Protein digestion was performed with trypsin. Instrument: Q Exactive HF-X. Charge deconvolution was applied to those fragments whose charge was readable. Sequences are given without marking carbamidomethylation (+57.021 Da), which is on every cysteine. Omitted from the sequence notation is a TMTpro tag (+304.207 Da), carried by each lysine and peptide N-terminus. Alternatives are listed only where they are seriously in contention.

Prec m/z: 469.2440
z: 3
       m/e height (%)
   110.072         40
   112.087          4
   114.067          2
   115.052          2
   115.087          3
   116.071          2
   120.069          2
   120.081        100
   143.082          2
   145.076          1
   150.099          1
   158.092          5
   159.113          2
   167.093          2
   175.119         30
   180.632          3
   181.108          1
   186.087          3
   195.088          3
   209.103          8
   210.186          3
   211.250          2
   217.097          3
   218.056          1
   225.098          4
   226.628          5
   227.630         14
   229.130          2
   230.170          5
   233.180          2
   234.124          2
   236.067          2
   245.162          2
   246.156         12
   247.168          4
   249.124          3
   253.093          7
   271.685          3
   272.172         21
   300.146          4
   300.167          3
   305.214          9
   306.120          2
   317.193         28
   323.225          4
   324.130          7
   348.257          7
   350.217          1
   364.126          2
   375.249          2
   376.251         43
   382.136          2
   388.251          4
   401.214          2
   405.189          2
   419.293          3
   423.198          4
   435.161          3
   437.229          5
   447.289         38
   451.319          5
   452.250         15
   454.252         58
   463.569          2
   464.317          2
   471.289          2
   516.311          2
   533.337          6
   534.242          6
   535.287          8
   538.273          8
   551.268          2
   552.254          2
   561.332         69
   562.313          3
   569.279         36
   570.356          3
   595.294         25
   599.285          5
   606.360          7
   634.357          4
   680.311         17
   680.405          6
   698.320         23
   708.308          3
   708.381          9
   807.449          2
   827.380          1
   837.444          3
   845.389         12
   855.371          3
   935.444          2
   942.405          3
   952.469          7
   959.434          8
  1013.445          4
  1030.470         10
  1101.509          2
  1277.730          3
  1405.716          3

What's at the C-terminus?
R, that is, arginine.

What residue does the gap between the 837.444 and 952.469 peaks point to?
Gap 115.025: asparagine (N) with deamidation, residue mass 115.027.

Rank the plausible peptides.
AANFEN(deam)HAAR (very high)

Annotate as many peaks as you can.
110.07: H immonium
112.09: R-NH3 immonium
115.09: int. AA-CO
120.08: F immonium
143.08: int. AA
158.09: y1-NH3
175.12: y1
181.11: int. HA-CO
186.09: int. AN
209.10: int. HA
225.10: int. N(deam)H-CO
227.63: y4^2+
229.13: y2-NH3
246.16: y2
253.09: int. N(deam)H
300.17: y3-NH3
305.21: whole tag
317.19: y3
324.13: int. N(deam)HA
348.26: a1
364.13: int. EN(deam)H-H2O
376.25: b1
382.14: int. EN(deam)H
419.29: a2
423.20: y7^2+
437.23: y4-NH3
447.29: b2
454.25: y4
463.57: p-NH3^3+
533.34: a3
552.25: y5-NH3
561.33: b3
569.28: y5
680.31: y6-H2O
698.32: y6
827.38: y7-H2O
837.44: b5
845.39: y7
935.44: b6-NH3
942.41: y8-NH3
952.47: b6
959.43: y8
1013.45: y9-NH3
1030.47: y9
1405.72: p

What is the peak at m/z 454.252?
You are looking at y4 at m/z 454.252, which corresponds to the last 4 residues (HAAR), charge 1+.